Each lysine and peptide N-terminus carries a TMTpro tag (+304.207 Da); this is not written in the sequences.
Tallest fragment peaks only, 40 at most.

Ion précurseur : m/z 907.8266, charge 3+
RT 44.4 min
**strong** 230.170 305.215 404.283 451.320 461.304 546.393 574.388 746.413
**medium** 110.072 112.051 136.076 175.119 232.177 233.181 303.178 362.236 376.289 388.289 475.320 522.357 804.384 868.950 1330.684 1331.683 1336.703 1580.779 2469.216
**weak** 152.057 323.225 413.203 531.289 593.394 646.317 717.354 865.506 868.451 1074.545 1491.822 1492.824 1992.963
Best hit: VGIPVTDEN(+0.98)GNRLGESANAAK (about even)
Ion assignments: b2 = 461.304, b3 = 574.388, whole tag = 305.215, b1 = 404.283, a3 = 546.393, y1 = 451.320, y12 2+ = 746.413, a1 = 376.289, y2 = 522.357, y14 2+ 13C = 868.950, y12 13C = 1492.824, y12 = 1491.822, y18 2+ = 1074.545, y3 = 593.394, int(PVTD) = 413.203, y6 = 865.506, y14 2+ = 868.451

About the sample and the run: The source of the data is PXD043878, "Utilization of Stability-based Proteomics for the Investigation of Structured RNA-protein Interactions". The sample is from Homo sapiens. Experimental condition: strain: LNCaP; material: nuclear lysate. Enzyme: trypsin. The peptide ions were fragmented by HCD; the mass spectrometer was Orbitrap Exploris 480.